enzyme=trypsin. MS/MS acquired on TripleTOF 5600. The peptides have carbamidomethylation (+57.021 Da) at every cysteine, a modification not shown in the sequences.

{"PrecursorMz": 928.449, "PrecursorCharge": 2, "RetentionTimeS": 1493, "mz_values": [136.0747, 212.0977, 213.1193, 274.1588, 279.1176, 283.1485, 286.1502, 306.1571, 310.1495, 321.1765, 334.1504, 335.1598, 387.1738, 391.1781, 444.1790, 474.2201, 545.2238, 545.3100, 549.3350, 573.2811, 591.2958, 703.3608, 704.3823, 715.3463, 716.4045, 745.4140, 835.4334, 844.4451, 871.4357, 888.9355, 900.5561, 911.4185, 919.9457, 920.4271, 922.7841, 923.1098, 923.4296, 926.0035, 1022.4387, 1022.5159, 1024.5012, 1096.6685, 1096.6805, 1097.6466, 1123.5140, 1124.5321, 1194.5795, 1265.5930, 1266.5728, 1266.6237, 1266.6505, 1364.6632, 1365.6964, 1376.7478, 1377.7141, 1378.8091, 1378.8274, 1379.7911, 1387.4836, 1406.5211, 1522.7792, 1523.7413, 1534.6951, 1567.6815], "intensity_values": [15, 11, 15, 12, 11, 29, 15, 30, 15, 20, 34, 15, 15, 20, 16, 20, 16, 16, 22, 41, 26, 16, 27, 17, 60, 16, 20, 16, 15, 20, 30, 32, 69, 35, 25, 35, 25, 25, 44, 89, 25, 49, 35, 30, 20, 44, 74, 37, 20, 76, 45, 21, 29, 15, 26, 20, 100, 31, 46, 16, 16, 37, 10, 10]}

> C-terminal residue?
Residue: arginine (R).

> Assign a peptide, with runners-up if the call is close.
- WFGTVAATGFDSLVNDR [0.99]

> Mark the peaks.
a2 306.1571
b2 334.1504
b2 iso1 335.1598
y3-NH3 387.1738
b3 391.1781
b4-H2O 474.2201
b5-H2O 573.2811
b5 591.2958
y6 703.3608
b7-H2O 715.3463
y16 2+ 835.4334
parent-NH3 2+ 919.9457
y9 1022.5159
y10 1123.5140
y11 1194.5795
y12 1265.5930
y13 1364.6632
y15 1522.7792

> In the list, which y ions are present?
y6, y9, y10, y11, y12, y13, y15 and y16.

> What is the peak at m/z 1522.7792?
m/z 1522.7792: y15, the last 15 residues (GTVAATGFDSLVNDR), charge 1+.

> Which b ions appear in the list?
b2, b3 and b5.

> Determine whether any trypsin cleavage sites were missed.
No.